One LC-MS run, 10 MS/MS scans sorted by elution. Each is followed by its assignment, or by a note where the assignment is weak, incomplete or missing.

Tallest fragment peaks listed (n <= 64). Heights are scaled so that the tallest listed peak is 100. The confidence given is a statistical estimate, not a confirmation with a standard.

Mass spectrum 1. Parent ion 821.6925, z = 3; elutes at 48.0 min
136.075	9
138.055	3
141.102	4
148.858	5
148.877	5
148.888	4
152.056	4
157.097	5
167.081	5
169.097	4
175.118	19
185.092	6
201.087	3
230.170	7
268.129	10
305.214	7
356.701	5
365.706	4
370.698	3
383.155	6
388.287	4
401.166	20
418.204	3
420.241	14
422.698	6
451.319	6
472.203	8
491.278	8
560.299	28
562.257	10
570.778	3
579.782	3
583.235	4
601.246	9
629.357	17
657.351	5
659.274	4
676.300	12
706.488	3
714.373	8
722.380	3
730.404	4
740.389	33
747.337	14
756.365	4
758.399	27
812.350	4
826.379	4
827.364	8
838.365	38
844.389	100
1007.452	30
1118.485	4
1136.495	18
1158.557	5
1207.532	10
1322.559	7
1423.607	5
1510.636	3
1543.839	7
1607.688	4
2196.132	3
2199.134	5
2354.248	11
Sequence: (+304.21)-DAS(+79.97)PTPSTDAEYPANGSGADR (almost certain, 99%)
Bonds covered: 15 of 20
Protein: Cytoplasmic protein NCK2 (Nck2, O55033)
Assigned peaks: immonium Y at 136.075 | int(PA-CO) at 141.102 | int(PS-CO) at 157.097 | int(PS-H2O) at 167.081 | int(PA) at 169.097 | y(1)+ at 175.118 | int(PS) at 185.092 | int(AE) at 201.087 | intact tag at 305.214 | int(PSTD) at 401.166 | y(4)+ at 418.204 | b(1)+ at 420.241 | y(9)++ at 422.698 | int(PSTDA) at 472.203 | b(2)+ at 491.278 | b(3)-H3PO4+ at 560.299 | y(6)+ at 562.257 | int(PSTDAE) at 601.246 | b(4)-H3PO4+ at 657.351 | y(7)-NH3+ at 659.274 | y(7)+ at 676.300 | y(8)+ at 747.337 | b(5)-H3PO4+ at 758.399 | y(9)-H2O+ at 826.379 | y(9)-NH3+ at 827.364 | b(5)-H2O+ at 838.365 | y(9)+ at 844.389 | y(10)+ at 1007.452 | y(11)-H2O+ at 1118.485 | y(11)+ at 1136.495 | b(9)-H3PO4+ at 1158.557 | y(12)+ at 1207.532 | y(13)+ at 1322.559 | y(14)+ at 1423.607 | y(15)+ at 1510.636 | y(16)+ at 1607.688

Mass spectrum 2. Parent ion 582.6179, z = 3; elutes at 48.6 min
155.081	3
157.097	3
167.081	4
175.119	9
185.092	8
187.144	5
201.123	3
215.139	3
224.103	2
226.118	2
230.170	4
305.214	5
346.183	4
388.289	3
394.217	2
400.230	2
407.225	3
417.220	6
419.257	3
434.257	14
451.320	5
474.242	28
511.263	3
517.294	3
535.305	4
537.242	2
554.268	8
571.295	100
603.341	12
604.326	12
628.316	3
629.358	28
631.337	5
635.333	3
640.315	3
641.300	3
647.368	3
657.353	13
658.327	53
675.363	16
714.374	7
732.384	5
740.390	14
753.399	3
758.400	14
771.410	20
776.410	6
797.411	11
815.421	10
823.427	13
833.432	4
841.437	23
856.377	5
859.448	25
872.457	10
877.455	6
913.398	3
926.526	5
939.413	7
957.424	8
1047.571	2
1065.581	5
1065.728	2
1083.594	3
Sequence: (+304.21)-ETS(+79.97)ATTLSPGAGNR (highly likely, 95%)
Bonds covered: 10 of 13
Protein: Testis-expressed protein 264 homolog (Tex264, E9Q137)
Assigned peaks: int(PG) at 155.081 | int(SP-CO) at 157.097 | int(SP-H2O) at 167.081 | y(1)+ at 175.119 | int(SP) at 185.092 | int(TL-CO) at 187.144 | int(LS) at 201.123 | int(TL) at 215.139 | int(PGA) at 226.118 | intact tag at 305.214 | y(3)+ at 346.183 | y(4)+ at 417.220 | b(1)+ at 434.257 | y(5)+ at 474.242 | b(2)-H2O+ at 517.294 | b(2)+ at 535.305 | y(6)-NH3+ at 554.268 | y(6)+ at 571.295 | b(3)-H3PO4+ at 604.326 | y(7)-H2O+ at 640.315 | y(7)-NH3+ at 641.300 | y(7)+ at 658.327 | b(4)-H3PO4+ at 675.363 | y(8)-H2O+ at 753.399 | y(8)+ at 771.410 | b(5)-H3PO4+ at 776.410 | b(5)-H2O+ at 856.377 | y(9)+ at 872.457 | b(6)-H3PO4+ at 877.455 | b(6)-H2O+ at 957.424

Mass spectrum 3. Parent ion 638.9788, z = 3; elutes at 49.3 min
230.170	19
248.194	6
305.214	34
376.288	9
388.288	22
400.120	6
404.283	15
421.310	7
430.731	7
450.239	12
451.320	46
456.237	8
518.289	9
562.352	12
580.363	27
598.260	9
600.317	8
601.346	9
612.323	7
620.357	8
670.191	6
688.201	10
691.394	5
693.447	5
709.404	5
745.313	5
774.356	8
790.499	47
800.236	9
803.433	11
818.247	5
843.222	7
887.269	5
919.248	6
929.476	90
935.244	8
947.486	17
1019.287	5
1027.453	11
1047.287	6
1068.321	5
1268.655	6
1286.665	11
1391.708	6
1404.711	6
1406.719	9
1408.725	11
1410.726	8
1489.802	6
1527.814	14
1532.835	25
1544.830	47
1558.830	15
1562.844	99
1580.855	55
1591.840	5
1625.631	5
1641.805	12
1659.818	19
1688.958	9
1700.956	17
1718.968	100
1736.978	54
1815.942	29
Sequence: (+304.21)-GSS(+79.97)ERGS(+79.97)PIEK(+304.21) (more likely than not, 70%) / (+304.21)-GS(+79.97)SERGS(+79.97)PIEK(+304.21) (less likely, 30%)
The site of the modification is ambiguous.
Protein: Zinc finger transcription factor Trps1 (Trps1, Q925H1)
Assigned peaks (top candidate): intact tag at 305.214 | b(6)-H3PO4++ at 430.731 | y(1)+ at 451.320 | b(3)-H3PO4+ at 518.289 | y(2)-H2O+ at 562.352 | y(2)+ at 580.363 | b(3)-H2O+ at 598.260 | y(8)-H3PO4++ at 601.346 | y(3)+ at 693.447 | b(4)+ at 745.313 | y(4)+ at 790.499 | b(5)-H3PO4+ at 803.433 | b(7)-H3PO4+ at 1027.453

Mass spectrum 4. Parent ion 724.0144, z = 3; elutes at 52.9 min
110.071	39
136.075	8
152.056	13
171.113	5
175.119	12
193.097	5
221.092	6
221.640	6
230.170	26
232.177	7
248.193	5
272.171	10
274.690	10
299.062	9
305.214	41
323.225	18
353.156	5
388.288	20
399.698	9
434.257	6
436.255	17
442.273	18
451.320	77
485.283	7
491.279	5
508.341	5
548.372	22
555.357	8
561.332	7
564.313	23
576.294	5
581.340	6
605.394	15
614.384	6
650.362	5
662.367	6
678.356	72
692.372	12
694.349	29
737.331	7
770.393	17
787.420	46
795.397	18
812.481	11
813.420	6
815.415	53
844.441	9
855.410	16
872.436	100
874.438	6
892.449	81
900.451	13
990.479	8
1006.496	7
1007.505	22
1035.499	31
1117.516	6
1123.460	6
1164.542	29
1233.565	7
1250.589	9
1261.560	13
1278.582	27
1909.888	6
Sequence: (+304.21)-MQNHGYENPTY(+79.97)K(+304.21) (almost certain, 99%)
Bonds covered: 11 of 11
Assigned peaks: immonium H at 110.071 | immonium Y at 136.075 | int(GY-CO) at 193.097 | int(GY) at 221.092 | intact tag at 305.214 | b(4)-NH3++ at 399.698 | b(1)+ at 436.255 | y(1)+ at 451.320 | b(2)+ at 564.313 | a(3)+ at 650.362 | b(3)+ at 678.356 | y(2)+ at 694.349 | a(4)+ at 787.420 | y(3)+ at 795.397 | b(4)+ at 815.415 | a(5)+ at 844.441 | b(5)-NH3+ at 855.410 | b(5)+ at 872.436 | y(4)-H2O+ at 874.438 | y(4)+ at 892.449 | y(5)+ at 1006.496 | a(6)+ at 1007.505 | b(6)+ at 1035.499 | y(6)-H2O+ at 1117.516 | b(7)+ at 1164.542 | a(8)+ at 1250.589 | b(8)-NH3+ at 1261.560 | b(8)+ at 1278.582

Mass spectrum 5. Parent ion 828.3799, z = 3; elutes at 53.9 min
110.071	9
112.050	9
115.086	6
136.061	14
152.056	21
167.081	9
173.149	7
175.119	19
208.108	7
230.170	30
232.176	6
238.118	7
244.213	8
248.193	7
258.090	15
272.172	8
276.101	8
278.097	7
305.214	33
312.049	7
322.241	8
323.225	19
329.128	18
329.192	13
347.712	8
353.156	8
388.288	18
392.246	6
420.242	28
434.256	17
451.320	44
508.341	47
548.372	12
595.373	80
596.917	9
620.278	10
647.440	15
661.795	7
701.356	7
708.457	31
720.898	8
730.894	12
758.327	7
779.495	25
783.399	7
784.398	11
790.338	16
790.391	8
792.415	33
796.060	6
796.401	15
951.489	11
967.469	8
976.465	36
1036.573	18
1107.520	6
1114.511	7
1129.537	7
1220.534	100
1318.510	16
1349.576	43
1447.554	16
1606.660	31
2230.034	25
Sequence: (+304.21)-RSEDS(+79.97)DEDEPC(+57.02)AISGK(+304.21) (almost certain, 98%)
Bonds covered: 8 of 15
Protein: Rho GTPase-activating protein 7 (Dlc1, Q9R0Z9)
Assigned peaks: int(PC(+57.02)) at 258.090 | intact tag at 305.214 | int(PC(+57.02)A) at 329.128 | y(1)+ at 451.320 | y(2)+ at 508.341 | y(3)+ at 595.373 | y(4)+ at 708.457 | y(5)+ at 779.495 | b(4)+ at 792.415 | b(6)-H3PO4+ at 976.465 | y(7)+ at 1036.573 | b(8)-H3PO4+ at 1220.534 | b(8)+ at 1318.510 | b(9)-H3PO4+ at 1349.576 | b(9)+ at 1447.554 | b(11)-H3PO4+ at 1606.660

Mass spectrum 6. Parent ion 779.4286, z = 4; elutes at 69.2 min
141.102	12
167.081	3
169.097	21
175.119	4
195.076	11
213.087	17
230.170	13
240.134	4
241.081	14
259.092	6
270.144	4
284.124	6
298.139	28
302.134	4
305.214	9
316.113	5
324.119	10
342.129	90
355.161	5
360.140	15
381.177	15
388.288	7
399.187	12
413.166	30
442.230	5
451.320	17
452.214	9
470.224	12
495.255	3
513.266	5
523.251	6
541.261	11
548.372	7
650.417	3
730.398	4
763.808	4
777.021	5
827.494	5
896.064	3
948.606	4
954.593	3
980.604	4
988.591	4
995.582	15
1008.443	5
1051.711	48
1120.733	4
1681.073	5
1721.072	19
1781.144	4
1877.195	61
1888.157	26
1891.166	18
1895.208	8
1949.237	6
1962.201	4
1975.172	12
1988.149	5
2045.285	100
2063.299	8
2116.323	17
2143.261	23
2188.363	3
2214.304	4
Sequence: (+42.01)-SETAPAETAAPAPVEK(+304.21)S(+79.97)PAK(+304.21)K(+304.21) (almost certain, 99%)
Bonds covered: 5 of 20
Assigned peaks: int(APA) at 240.134 | b(2)-H2O+ at 241.081 | b(2)+ at 259.092 | int(TAP) at 270.144 | int(ETA-H2O) at 284.124 | int(PAE) at 298.139 | int(ETA) at 302.134 | intact tag at 305.214 | b(3)-H2O+ at 342.129 | b(3)+ at 360.140 | int(ETAP) at 399.187 | b(4)-H2O+ at 413.166 | y(1)+ at 451.320 | int(PAETA) at 470.224 | int(PAETAA) at 541.261 | y(6)-H3PO4++ at 777.021 | y(9)++ at 988.591 | y(4)+ at 1051.711 | y(5)-H3PO4+ at 1120.733 | y(8)-H3PO4+ at 1781.144 | y(10)-H3PO4+ at 1949.237 | y(13)-H3PO4+ at 2188.363

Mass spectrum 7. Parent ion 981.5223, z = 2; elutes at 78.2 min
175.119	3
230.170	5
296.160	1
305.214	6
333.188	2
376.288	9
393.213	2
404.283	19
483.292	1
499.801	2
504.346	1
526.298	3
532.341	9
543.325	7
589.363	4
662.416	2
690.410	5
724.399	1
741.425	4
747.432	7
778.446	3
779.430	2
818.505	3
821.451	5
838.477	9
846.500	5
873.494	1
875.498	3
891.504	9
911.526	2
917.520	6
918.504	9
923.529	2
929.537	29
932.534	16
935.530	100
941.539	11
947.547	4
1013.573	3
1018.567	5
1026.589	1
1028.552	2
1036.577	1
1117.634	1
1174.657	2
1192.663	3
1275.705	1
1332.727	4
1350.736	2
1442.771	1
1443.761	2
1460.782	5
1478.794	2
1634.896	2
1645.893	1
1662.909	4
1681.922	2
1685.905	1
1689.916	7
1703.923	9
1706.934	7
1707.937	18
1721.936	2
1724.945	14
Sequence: (+304.21)-VQGTGVT(+79.97)PPPTPLGTR (almost certain, 99%)
Bonds covered: 12 of 15
Protein: Pyridoxal-dependent decarboxylase domain-containing protein 1 (Pdxdc1, Q99K01)
Assigned peaks: y(1)+ at 175.119 | int(PPT) at 296.160 | intact tag at 305.214 | y(3)+ at 333.188 | a(1)+ at 376.288 | int(PPPT) at 393.213 | b(1)+ at 404.283 | a(2)+ at 504.346 | y(5)-NH3+ at 526.298 | b(2)+ at 532.341 | y(5)+ at 543.325 | b(3)+ at 589.363 | a(4)+ at 662.416 | b(4)+ at 690.410 | y(7)-NH3+ at 724.399 | y(7)+ at 741.425 | b(5)+ at 747.432 | a(6)+ at 818.505 | y(8)-NH3+ at 821.451 | y(8)+ at 838.477 | b(6)+ at 846.500 | y(9)-H2O+ at 917.520 | y(9)-NH3+ at 918.504 | b(7)-H3PO4+ at 929.537 | prec-H3PO4++ at 932.534 | y(9)+ at 935.530 | y(10)-H3PO4+ at 1018.567 | b(8)-H3PO4+ at 1026.589 | y(11)-H3PO4+ at 1117.634 | y(12)-H3PO4+ at 1174.657 | y(13)-H3PO4+ at 1275.705 | y(14)-H3PO4+ at 1332.727 | y(15)-H3PO4+ at 1460.782

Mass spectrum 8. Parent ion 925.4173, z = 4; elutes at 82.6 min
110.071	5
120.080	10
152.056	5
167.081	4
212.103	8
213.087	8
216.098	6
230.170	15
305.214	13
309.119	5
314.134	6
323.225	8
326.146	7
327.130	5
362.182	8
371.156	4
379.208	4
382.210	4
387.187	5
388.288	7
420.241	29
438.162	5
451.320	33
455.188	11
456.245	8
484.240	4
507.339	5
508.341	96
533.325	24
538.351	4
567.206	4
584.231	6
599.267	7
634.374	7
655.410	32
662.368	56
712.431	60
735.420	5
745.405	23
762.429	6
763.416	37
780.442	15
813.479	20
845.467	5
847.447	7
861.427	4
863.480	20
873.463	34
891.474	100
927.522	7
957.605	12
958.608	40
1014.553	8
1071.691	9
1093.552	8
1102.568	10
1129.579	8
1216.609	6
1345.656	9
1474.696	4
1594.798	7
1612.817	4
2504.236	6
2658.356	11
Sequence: (+304.21)-DLETQPNNEEENSDS(+79.97)PDTGLDSNTGFGK(+304.21) (more likely than not, 70%) / (+304.21)-DLETQPNNEEENS(+79.97)DSPDTGLDSNTGFGK(+304.21) (less likely, 20%) / (+304.21)-DLETQPNNEEENSDSPDT(+79.97)GLDSNTGFGK(+304.21) (less likely, 5%)
The site of the modification is ambiguous.
Protein: RNA-binding region-containing protein 3 (Rnpc3, Q3UZ01)
Assigned peaks (top candidate): immonium F at 120.080 | int(PN) at 212.103 | int(PD) at 213.087 | int(NT) at 216.098 | intact tag at 305.214 | int(PDT) at 314.134 | int(PNN) at 326.146 | int(PDTG) at 371.156 | int(DTGL) at 387.187 | b(1)+ at 420.241 | y(1)+ at 451.320 | int(PNNE) at 455.188 | int(PDTGL) at 484.240 | y(2)+ at 508.341 | b(2)+ at 533.325 | int(PNNEE) at 584.231 | int(PDTGLD) at 599.267 | a(3)+ at 634.374 | y(3)+ at 655.410 | b(3)+ at 662.368 | y(4)+ at 712.431 | a(4)+ at 735.420 | b(4)-H2O+ at 745.405 | b(4)+ at 763.416 | y(5)+ at 813.479 | a(5)+ at 863.480 | b(5)-H2O+ at 873.463 | b(5)+ at 891.474 | y(6)+ at 927.522 | y(7)+ at 1014.553 | b(7)+ at 1102.568 | y(8)+ at 1129.579 | b(8)+ at 1216.609 | b(9)+ at 1345.656 | b(10)+ at 1474.696 | y(13)-H2O+ at 1594.798 | y(13)+ at 1612.817

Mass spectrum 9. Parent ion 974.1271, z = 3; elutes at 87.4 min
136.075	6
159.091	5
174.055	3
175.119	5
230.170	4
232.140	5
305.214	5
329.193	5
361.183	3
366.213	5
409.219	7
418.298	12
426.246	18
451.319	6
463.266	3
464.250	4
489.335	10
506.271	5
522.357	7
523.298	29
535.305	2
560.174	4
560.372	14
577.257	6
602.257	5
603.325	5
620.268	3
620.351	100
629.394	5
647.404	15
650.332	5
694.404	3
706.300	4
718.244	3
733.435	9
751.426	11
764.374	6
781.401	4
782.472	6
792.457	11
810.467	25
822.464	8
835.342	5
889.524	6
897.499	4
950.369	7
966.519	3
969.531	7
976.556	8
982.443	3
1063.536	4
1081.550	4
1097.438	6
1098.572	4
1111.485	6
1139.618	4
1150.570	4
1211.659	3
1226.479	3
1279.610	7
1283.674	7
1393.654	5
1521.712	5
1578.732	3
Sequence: (+304.21)-LAASYSS(+79.97)DSENQGSYSGVIPPPPGR (more likely than not, 70%) / (+304.21)-LAASYSSDS(+79.97)ENQGSYSGVIPPPPGR (less likely, 20%)
The site of the modification is ambiguous.
Protein: RalBP1-associated Eps domain-containing protein 1 (Reps1, O54916)
Assigned peaks (top candidate): immonium Y at 136.075 | y(1)+ at 175.119 | y(2)+ at 232.140 | intact tag at 305.214 | y(3)+ at 329.193 | y(4)-NH3+ at 409.219 | b(1)+ at 418.298 | y(4)+ at 426.246 | b(2)+ at 489.335 | y(5)-NH3+ at 506.271 | y(5)+ at 523.298 | b(3)+ at 560.372 | y(6)-NH3+ at 603.325 | y(6)+ at 620.351 | b(4)-H2O+ at 629.394 | b(4)+ at 647.404 | y(7)+ at 733.435 | a(5)+ at 782.472 | b(5)-H2O+ at 792.457 | b(5)+ at 810.467 | y(9)+ at 889.524 | b(6)+ at 897.499 | b(7)-H3PO4+ at 966.519 | y(10)+ at 976.556 | b(8)-H3PO4+ at 1081.550 | y(11)+ at 1139.618 | y(13)+ at 1283.674

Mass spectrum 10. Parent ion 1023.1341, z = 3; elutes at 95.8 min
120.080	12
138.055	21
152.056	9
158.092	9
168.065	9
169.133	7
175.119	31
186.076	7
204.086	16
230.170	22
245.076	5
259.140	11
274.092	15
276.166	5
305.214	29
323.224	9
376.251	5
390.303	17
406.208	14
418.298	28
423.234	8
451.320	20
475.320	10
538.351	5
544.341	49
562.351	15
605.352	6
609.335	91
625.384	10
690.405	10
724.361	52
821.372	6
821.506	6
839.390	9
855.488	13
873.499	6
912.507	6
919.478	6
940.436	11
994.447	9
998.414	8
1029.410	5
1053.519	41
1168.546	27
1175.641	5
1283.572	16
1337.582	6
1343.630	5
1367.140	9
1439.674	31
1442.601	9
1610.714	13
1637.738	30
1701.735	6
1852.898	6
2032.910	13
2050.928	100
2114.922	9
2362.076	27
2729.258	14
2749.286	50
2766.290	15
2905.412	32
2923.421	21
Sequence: (+304.21)-LGS(+79.97)PVDGLQDM(+15.99)DRDDLTDDSVFTR (almost certain, 99%)
Bonds covered: 15 of 23
Protein: Zinc finger protein 318 (Znf318, Q99PP2)
Assigned peaks: immonium F at 120.080 | y(1)-NH3+ at 158.092 | y(1)+ at 175.119 | y(2)-NH3+ at 259.140 | y(2)+ at 276.166 | intact tag at 305.214 | a(1)+ at 390.303 | y(3)-NH3+ at 406.208 | b(1)+ at 418.298 | y(3)+ at 423.234 | b(2)+ at 475.320 | b(3)-H3PO4+ at 544.341 | y(5)+ at 609.335 | y(6)+ at 724.361 | y(7)-H2O+ at 821.372 | y(7)+ at 839.390 | b(6)-H3PO4+ at 855.488 | b(7)-H3PO4+ at 912.507 | y(8)+ at 940.436 | y(9)+ at 1053.519 | y(10)+ at 1168.546 | y(11)+ at 1283.572 | y(12)+ at 1439.674 | b(12)-H2O+ at 1610.714 | y(14)-CH4SO+ at 1637.738 | y(14)+ at 1701.735 | y(18)-CH4SO+ at 2050.928 | y(18)+ at 2114.922 | y(21)-CH4SO+ at 2362.076

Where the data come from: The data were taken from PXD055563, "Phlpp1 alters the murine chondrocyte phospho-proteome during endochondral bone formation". The analysed material came from Mus musculus. Sample conditions: material: chondrocytes; extract: phosphopeptide enriched (Fe-NTA); fraction: 09. The enzyme used for digestion was trypsin. The experiment used Orbitrap Fusion Lumos as its mass spectrometer.